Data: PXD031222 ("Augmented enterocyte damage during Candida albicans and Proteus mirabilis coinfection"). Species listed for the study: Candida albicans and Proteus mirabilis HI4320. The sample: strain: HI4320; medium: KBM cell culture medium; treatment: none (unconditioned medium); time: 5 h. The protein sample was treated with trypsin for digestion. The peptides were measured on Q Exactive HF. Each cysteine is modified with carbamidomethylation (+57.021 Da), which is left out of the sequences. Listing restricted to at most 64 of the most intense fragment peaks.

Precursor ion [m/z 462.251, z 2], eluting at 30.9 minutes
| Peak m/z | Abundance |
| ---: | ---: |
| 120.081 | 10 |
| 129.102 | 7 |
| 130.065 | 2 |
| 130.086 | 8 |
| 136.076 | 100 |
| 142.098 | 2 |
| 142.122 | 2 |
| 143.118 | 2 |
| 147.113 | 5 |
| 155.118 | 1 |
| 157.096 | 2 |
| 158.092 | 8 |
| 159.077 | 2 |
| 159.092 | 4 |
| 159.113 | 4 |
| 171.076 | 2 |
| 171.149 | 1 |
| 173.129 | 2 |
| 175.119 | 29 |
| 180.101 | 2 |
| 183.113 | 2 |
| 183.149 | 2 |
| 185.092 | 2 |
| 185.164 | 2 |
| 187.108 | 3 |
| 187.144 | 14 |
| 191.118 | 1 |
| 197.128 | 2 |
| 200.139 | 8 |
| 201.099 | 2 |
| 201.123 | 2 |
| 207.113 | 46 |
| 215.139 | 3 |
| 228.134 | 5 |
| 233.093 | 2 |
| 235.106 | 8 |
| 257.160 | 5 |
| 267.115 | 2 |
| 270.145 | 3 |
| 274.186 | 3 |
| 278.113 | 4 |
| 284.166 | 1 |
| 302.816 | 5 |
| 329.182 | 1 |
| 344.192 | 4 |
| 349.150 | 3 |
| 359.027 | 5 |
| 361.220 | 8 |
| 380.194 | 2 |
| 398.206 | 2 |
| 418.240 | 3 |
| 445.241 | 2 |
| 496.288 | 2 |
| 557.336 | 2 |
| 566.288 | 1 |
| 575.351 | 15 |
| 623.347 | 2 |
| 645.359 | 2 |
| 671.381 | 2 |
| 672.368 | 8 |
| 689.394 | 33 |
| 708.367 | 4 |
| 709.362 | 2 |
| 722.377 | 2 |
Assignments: 175.119 y1 +R; 274.186 y2 +V; 361.220 y3 +S; 575.351 y5 +LT; 689.394 y6 +N; 235.106 b2 +AY; 349.150 b3 +N; 158.092 y1-NH3; 257.160 y2-NH3; 344.192 y3-NH3; 445.241 y4-NH3; 557.336 y5-H2O; 671.381 y6-H2O; 672.368 y6-NH3; 207.113 a2; 159.113 int SV-CO; 187.108 int SV; 187.144 int LT-CO; 197.128 int LT-H2O; 200.139 int NL-CO; 215.139 int LT; 228.134 int NL; 278.113 int YN; 329.182 int NLT; 136.076 imm Y
Candidates:
  AYNLTSVR, probability 99%
Modifications: none
Calculated monoisotopic mass: 922.4872 Da
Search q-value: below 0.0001
Species: Proteus mirabilis
Observed mass: 922.487 Da